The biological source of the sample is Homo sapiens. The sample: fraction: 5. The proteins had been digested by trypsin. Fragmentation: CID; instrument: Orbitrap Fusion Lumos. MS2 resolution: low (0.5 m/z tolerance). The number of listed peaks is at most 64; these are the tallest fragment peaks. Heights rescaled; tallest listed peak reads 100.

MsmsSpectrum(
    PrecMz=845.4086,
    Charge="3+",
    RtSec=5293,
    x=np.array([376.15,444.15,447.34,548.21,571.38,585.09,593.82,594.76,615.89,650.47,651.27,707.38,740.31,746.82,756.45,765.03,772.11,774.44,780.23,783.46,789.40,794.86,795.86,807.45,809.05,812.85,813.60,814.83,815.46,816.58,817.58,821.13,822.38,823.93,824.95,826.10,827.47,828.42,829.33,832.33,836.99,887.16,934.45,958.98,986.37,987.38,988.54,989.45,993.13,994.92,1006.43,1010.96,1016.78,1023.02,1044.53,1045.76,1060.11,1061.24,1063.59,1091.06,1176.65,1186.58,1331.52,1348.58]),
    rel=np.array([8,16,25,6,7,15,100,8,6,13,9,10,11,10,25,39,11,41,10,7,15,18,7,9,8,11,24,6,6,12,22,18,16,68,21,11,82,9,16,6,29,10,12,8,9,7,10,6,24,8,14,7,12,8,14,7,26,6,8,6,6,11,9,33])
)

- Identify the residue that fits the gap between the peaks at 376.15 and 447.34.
  The step is 71.19; alanine (A) has residue mass 71.04 and matches it.

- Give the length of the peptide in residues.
  It contains 22 residues.

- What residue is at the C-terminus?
  K (lysine).

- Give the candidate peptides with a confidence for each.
  NSTLSDSGMIDNLPDSPDEVAK(tmt)
Estimated confidence: 99%

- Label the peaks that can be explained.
  376.15 = y1, 447.34 = y2, 593.82 = y9++, 650.47 = y10++, 707.38 = y11++, 765.03 = y12++, 772.11 = b15-H2O++, 815.46 = b16-H2O++, 823.93 = b16++, 887.16 = y14++, 958.98 = y16++, 988.54 = b10-H2O, 994.92 = b19++, 1006.43 = b10, 1016.78 = y17++, 1044.53 = b20++, 1060.11 = y18++, 1186.58 = y9, 1348.58 = b13

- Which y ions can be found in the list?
  y1, y2, y9, y10, y11, y12, y14, y16, y17 and y18.

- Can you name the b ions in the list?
  b10, b13, b16, b19 and b20.

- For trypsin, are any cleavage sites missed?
  No missed cleavages.